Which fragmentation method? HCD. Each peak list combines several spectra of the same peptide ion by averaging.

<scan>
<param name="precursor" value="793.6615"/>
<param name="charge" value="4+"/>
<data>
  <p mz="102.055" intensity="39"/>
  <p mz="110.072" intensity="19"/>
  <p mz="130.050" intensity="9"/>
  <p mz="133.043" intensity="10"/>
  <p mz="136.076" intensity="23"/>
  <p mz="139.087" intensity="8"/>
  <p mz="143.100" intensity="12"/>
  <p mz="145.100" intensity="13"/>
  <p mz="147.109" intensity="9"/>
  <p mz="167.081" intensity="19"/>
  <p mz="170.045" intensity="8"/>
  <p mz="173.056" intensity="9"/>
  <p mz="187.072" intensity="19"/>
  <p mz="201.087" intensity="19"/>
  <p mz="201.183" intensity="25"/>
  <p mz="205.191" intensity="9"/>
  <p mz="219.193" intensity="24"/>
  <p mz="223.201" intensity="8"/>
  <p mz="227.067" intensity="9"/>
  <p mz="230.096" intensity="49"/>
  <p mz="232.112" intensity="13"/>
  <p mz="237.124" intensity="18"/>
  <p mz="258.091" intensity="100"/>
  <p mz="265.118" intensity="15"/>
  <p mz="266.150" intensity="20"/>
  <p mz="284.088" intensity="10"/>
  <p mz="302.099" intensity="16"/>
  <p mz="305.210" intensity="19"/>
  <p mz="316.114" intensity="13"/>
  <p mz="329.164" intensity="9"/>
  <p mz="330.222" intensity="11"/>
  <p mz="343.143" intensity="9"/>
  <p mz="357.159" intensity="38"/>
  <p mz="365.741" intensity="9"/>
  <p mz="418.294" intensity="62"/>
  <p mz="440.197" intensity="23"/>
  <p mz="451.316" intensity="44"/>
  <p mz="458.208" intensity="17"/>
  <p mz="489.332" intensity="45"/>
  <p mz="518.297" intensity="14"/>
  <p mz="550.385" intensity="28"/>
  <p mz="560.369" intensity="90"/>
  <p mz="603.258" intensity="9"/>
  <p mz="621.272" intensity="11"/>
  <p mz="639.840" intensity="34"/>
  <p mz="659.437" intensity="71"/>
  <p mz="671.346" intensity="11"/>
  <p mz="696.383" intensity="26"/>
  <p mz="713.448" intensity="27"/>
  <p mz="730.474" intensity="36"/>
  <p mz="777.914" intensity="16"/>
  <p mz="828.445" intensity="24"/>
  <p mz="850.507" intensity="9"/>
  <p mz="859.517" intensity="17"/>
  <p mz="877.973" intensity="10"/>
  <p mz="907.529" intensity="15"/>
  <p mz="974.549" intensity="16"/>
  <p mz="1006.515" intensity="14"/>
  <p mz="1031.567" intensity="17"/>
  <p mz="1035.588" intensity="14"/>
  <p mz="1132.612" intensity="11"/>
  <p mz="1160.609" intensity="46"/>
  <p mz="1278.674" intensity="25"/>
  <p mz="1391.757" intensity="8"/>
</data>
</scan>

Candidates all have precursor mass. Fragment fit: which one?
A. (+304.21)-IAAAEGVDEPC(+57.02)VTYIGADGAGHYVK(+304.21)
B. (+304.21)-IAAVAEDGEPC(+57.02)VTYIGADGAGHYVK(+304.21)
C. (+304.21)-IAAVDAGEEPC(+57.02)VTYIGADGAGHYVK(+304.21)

The answer is B. Matched b and y ions stand at 21 for A, 25 for B and 22 for C.

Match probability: 0.99
Peak labels: y1 +K(+304.21) = 451.316, y2 +V = 550.385, y3 +Y = 713.448, y4 +H = 850.507, y5 +G = 907.529, y7 +GA = 1035.588, y7++ = 518.297, y10 +GAD = 1278.674, y10++ = 639.840, y11 +I = 1391.757, y11++ = 696.383, y12++ +Y = 777.914, y13++ +T = 828.445, y14++ +V = 877.973, y16++ +PC(+57.02) = 1006.515, y16+++ = 671.346, b1 +(+304.21)-I = 418.294, b2 +A = 489.332, b3 +A = 560.369, b4 +V = 659.437, b5 +A = 730.474, b6 +E = 859.517, b7 +D = 974.549, b8 +G = 1031.567, b9 +E = 1160.609, y8-H2O = 1132.612, int(DG) = 173.056, int(GE) = 187.072, int(AE) = 201.087, int(PC(+57.02)-CO) = 230.096, int(TY-CO) = 237.124, int(PC(+57.02)) = 258.091, int(TY) = 265.118, int(EDG-H2O) = 284.088, int(EDG) = 302.099, int(AED) = 316.114, int(PC(+57.02)V) = 357.159, int(PC(+57.02)VT) = 458.208, int(PC(+57.02)VTY) = 621.272, imm E = 102.055, imm H = 110.072, imm C(cam) = 133.043, imm Y = 136.076, whole tag = 305.210